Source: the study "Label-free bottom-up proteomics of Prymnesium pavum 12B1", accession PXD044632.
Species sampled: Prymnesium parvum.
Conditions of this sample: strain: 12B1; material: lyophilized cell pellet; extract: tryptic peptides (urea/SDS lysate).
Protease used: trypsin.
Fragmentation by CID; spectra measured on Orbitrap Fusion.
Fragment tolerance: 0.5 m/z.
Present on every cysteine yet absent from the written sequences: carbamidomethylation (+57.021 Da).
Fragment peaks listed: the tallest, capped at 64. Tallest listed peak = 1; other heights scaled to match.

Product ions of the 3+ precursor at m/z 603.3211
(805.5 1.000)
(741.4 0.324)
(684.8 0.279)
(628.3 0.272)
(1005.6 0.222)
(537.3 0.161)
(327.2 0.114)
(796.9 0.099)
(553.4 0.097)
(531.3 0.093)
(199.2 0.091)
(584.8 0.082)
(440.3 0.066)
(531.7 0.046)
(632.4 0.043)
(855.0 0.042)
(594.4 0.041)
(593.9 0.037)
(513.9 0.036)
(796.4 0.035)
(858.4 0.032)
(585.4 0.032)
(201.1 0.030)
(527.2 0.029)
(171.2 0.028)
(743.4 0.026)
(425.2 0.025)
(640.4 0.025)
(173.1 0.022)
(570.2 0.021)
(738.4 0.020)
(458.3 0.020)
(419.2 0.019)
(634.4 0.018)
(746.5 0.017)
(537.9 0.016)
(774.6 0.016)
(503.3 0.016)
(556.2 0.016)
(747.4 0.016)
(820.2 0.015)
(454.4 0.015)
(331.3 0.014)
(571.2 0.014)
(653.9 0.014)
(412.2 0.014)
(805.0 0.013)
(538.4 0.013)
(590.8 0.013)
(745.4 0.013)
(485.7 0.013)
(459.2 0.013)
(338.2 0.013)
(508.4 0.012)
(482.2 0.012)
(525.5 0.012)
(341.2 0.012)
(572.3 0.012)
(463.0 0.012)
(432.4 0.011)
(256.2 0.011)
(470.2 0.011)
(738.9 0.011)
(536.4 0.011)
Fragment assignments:
527.2	y9²⁺
584.8	y10²⁺
684.8	y12²⁺
741.4	y13²⁺
805.5	y14²⁺
537.3	y14³⁺
855.0	y15²⁺
199.2	b2
327.2	b3
440.3	b4
553.4	b5
640.4	b6
796.4	y14-H2O²⁺
171.2	a2
628.3	y11²⁺ or y6-NH3
Assignment: VVQLLSDFFNGKEPSK
Assignment confidence: 99%
Alternative assignments: n/a
Precursor mass error: -5.6 ppm
Share of listed intensity explained: 67%
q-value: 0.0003
Residues whose order the peaks leave open: F8-K16